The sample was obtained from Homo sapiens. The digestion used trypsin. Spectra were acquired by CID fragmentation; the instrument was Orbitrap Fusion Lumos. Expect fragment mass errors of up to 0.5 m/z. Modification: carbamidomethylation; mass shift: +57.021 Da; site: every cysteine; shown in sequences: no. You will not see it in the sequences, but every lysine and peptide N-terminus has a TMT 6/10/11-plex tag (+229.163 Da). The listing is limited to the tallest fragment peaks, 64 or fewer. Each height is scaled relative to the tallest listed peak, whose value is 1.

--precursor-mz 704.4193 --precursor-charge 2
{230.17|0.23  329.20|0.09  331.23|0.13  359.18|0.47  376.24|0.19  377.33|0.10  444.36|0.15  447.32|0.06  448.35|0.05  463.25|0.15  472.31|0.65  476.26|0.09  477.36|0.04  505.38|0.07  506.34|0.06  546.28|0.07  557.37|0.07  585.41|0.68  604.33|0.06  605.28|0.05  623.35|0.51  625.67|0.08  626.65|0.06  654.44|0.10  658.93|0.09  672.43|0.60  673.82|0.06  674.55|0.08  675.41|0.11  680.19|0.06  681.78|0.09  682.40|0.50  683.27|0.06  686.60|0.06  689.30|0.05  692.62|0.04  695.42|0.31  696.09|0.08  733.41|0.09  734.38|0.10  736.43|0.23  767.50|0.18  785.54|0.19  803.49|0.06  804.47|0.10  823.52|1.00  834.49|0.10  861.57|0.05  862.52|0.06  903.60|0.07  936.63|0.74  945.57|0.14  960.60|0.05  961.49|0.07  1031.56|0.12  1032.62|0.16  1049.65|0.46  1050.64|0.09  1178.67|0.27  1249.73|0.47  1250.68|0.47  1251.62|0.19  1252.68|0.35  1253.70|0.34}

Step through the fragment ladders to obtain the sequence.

For the precursor at m/z 704.4193 in charge state 2+, the neutral mass is 1406.824 Da.

Reading from the C-terminal end, the y series starts at water plus a proton (19.018):
y1 376.24: +357.22 = K(+229.16)
y2 463.25: +87.01 = S
y3 623.35: +160.10 = C(+57.02)
y4 736.43: +113.08 = L/I
y5 823.52: +87.09 = S
y6 936.63: +113.11 = L/I
y7 1049.65: +113.02 = L/I
From: last y ion; to: whole peptide (MH+); difference: 358.18 = E with the terminal +229.16

b series, read from the N-terminus, starting from a proton (1.007):
b1 359.18: +358.17 = E with the terminal +229.16
b2 472.31: +113.13 = L/I
b3 585.41: +113.10 = L/I
b4 672.43: +87.02 = S
b5 785.54: +113.11 = L/I
b6 945.57: +160.03 = C(+57.02)
b7 1032.62: +87.05 = S
Remaining mass between the last b ion and MH+ - H2O: 357.20 = K(+229.16)

The matched peptide is EIISICSK, calculated mass 1406.821 Da. The masses do not tell L from I, so that choice is not read from the ladders.

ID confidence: firm, 99%
Annotated peaks: a1 (331.23) | b1 (359.18) | y1 (376.24) | a2 (444.36) | y2 (463.25) | b2 (472.31) | a3 (557.37) | b3 (585.41) | y3 (623.35) | b4-H2O (654.44) | b4 (672.43) | p-H2O²⁺ (695.42) | y4 (736.43) | b5-H2O (767.50) | b5 (785.54) | y5 (823.52) | y6 (936.63) | b6 (945.57) | y7-H2O (1031.56) | b7 (1032.62) | y7 (1049.65) | y7 13C (1050.64)